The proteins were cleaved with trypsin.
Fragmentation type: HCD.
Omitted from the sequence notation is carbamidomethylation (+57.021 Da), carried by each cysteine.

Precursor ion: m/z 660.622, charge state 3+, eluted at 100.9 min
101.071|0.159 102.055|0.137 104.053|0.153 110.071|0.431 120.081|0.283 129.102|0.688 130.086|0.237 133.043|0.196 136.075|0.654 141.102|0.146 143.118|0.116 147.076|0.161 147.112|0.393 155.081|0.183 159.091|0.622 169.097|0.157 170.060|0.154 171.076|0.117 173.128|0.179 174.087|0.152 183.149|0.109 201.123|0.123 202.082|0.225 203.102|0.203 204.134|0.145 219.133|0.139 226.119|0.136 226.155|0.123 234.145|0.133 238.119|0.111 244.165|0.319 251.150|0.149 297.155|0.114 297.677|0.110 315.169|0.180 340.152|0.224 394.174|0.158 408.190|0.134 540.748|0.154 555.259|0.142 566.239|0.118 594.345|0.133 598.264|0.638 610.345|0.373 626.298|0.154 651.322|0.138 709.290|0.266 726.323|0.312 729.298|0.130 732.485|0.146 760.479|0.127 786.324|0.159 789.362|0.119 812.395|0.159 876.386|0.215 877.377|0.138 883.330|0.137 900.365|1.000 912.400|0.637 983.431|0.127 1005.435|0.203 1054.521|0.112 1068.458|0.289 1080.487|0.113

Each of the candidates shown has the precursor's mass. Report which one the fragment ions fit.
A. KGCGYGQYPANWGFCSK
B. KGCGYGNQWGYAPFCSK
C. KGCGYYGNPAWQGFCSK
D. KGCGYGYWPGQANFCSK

It is C, KGCGYYGNPAWQGFCSK. Matched b and y ions: 6 for A, 5 for B, 14 for C and 7 for D.

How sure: secure, 99%
Fragment annotation: Q immonium (101.071) | F immonium (120.081) | y1-H2O (129.102) | y1-NH3 (130.086) | C(cam) immonium (133.043) | Y immonium (136.075) | y1 (147.112) | W immonium (159.091) | b2-NH3 (169.097) | y2 (234.145) | y3 (394.174) | y9^2+ (540.748) | b5 (566.239) | y5 (598.264) | y6-NH3 (709.290) | y6 (726.323) | b6 (729.298) | b7 (786.324) | b8-NH3 (883.330) | b8 (900.365) | y7 (912.400) | y8 (983.431) | b10 (1068.458) | y9 (1080.487)